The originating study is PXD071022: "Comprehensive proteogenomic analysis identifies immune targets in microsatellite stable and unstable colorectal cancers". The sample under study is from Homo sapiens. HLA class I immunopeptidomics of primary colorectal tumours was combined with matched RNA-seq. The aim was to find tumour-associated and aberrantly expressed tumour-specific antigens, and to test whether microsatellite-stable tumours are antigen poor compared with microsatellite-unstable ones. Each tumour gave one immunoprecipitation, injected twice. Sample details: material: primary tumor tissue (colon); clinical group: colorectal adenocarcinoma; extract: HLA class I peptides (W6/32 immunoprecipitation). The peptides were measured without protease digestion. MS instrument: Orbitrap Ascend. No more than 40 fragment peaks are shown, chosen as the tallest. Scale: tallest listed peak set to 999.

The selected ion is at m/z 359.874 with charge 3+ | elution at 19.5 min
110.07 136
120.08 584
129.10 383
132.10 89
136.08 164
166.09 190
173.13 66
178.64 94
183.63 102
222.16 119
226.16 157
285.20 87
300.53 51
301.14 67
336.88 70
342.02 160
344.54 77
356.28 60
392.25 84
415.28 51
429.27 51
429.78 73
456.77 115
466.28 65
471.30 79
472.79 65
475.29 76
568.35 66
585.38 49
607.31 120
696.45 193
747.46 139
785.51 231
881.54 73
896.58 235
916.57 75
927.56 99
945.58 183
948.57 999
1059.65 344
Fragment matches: imm. F = 120.08, y1 = 166.09, b3-H2O++ = 183.63, b2 = 285.20, a3 = 356.28, b7++ = 392.25, b8++ = 456.77, b4 = 471.30, b5 = 568.35, y5 = 607.31, b6 = 696.45
Top hit: RKVSPKSEF (prob. 99%)
Monoisotopic mass: 1076.5978 Da
Backbone bonds with an ion: 6 of 8
Source protein: Vacuolar protein sorting-associated protein 11 homolog (VPS11, Q9H270)
Position in protein: 290-298
Residues whose order the peaks leave open: R1-K2, V3-S4